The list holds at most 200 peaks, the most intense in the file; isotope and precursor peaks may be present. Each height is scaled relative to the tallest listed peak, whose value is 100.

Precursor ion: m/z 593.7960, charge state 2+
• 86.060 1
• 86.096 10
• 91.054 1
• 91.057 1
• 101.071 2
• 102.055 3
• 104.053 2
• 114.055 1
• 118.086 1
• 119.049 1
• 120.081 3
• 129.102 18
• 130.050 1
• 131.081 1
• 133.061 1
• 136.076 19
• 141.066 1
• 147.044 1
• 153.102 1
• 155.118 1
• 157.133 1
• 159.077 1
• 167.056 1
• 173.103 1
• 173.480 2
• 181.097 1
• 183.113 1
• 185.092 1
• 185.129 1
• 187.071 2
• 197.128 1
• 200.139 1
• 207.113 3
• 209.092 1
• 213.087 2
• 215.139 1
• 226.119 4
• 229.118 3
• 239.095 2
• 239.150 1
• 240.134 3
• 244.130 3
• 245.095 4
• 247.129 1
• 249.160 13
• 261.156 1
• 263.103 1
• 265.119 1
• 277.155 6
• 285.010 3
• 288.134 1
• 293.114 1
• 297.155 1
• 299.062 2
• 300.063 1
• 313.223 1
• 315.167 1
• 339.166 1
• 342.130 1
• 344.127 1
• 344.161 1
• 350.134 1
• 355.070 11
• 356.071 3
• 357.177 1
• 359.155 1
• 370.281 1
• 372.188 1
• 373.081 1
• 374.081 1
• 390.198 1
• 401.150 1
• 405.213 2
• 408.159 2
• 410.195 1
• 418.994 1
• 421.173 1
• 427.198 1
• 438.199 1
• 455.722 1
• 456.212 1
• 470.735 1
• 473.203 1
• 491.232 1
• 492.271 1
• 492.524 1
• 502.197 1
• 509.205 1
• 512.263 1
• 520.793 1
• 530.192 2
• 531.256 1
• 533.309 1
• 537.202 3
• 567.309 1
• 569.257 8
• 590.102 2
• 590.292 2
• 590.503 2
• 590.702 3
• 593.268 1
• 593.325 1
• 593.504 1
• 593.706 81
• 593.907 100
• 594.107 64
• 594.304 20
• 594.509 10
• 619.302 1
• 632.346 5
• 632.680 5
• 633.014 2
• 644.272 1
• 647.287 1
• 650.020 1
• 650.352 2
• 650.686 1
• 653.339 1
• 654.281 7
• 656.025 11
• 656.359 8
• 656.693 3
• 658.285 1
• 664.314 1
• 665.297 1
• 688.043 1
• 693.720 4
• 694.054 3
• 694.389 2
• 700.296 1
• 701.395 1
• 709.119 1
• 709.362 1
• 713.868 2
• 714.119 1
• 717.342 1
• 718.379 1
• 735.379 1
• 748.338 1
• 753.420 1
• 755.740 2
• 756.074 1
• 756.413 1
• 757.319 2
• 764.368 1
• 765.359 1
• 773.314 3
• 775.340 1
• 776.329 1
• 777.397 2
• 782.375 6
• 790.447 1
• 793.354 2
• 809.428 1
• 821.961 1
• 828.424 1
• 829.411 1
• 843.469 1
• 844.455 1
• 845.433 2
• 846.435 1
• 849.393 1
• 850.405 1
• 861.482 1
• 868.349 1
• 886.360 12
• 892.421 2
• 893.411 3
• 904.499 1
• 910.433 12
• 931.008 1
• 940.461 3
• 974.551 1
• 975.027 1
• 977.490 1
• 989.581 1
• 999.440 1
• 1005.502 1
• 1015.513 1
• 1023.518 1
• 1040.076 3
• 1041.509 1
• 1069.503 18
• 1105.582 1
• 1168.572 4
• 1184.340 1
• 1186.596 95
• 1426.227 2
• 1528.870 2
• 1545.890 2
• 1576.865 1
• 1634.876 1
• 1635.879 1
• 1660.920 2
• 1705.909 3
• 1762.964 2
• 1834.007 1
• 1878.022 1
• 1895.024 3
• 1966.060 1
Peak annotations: 118.086 y1, 247.129 y2, 410.195 y3, 654.281 y5, 782.375 y6, 910.433 y7, 455.722 y7(2+), 1023.518 y8, 512.263 y8(2+), 277.155 b2, 405.213 b3, 533.309 b4, 777.397 b6, 940.461 b7, 470.735 b7(2+), 1069.503 b8, 229.118 y2-H2O, 718.379 y6-CH4SO, 764.368 y6-H2O, 846.435 y7-CH4SO, 892.421 y7-H2O, 893.411 y7-NH3, 1005.502 y8-H2O, 249.160 a2, 1041.509 a8, 408.159 internal-PM[Oxidation]Y, 537.202 internal-PM[Oxidation]YE, 86.096 imm. L/I, 101.071 imm. Q, 102.055 imm. E, 104.053 imm. M, 136.076 imm. Y
Match: YLQKPM[Oxidation]YEV - near certain
Backbone bonds with an ion: 7 of 8
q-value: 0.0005
Source protein: Mast/stem cell growth factor receptor Kit (KIT, P10721)
Order taken from the database: P5-M6

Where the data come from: organism=Homo sapiens. Sample details: run type: fraction series; strain: SK-N-MC expressing HLA-A*02:01; material: cells; health: Ewing sarcoma; treatment: untreated; extract: HLA class I peptides (bb7.2 immunoprecipitation); fraction: 9. Data were acquired on peptides that had not been treated with a protease. Mass spectrometer: Orbitrap Fusion.